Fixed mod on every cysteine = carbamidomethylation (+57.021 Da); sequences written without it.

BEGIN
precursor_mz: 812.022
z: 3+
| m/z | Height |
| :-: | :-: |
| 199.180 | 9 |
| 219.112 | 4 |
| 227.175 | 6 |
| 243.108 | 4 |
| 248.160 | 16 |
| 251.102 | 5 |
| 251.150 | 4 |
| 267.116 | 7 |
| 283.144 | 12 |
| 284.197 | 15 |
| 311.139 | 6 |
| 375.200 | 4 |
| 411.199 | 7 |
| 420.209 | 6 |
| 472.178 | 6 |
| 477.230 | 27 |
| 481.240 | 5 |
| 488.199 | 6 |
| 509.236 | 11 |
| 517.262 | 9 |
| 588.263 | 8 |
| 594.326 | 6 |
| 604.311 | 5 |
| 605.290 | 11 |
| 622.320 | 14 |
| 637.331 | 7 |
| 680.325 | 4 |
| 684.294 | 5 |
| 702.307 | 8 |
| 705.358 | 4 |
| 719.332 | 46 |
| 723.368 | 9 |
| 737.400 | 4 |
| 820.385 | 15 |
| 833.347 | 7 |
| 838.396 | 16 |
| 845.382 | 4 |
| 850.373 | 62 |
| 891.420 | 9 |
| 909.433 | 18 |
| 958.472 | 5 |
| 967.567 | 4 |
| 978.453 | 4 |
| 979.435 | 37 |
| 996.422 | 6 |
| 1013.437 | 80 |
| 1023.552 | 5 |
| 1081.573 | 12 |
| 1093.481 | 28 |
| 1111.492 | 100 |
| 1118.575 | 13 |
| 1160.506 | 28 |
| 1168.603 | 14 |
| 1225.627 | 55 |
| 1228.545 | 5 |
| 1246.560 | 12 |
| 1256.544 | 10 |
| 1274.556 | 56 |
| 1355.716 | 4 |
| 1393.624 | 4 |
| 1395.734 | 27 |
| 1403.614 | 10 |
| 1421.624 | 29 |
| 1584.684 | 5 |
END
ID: EELHLTDASDYFYMNQGGDTK
Probability: 0.99
Modified residues: none
Molecular formula: C105H152N26O39S
Theoretical neutral mass: 2433.0431 Da
Organism: Saccharomyces cerevisiae
Residues whose order the peaks leave open: E1-H4, S9-D10, G18-D19, T20-K21
Identified fragments:
m/z 243.108: internal NQ
m/z 248.160: y2
m/z 251.150: internal LH
m/z 283.144: internal YF-CO
m/z 311.139: internal YF
m/z 420.209: y4
m/z 477.230: y5
m/z 481.240: a4
m/z 509.236: b4
m/z 588.263: y6-NH3
m/z 594.326: a5
m/z 604.311: b5-H2O
m/z 605.290: y6
m/z 622.320: b5
m/z 702.307: y7-NH3
m/z 705.358: b6-H2O
m/z 719.332: y7
m/z 723.368: b6
m/z 820.385: b7-H2O
m/z 833.347: y8-NH3
m/z 838.396: b7
m/z 850.373: y8
m/z 891.420: b8-H2O
m/z 909.433: b8
m/z 978.453: b9-H2O
m/z 1013.437: y9
m/z 1093.481: b10-H2O
m/z 1111.492: b10
m/z 1160.506: y10
m/z 1246.560: a11
m/z 1256.544: b11-H2O
m/z 1274.556: b11
m/z 1393.624: a12
m/z 1403.614: b12-H2O
m/z 1421.624: b12
m/z 1584.684: b13

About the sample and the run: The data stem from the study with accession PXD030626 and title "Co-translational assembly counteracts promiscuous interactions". Origin (species): Saccharomyces cerevisiae. Experimental condition: material: affinity pull-down eluate. enzyme=trypsin. The experiment used Orbitrap Fusion Lumos as its mass spectrometer. Charge deconvolution was applied to those fragments whose charge was readable.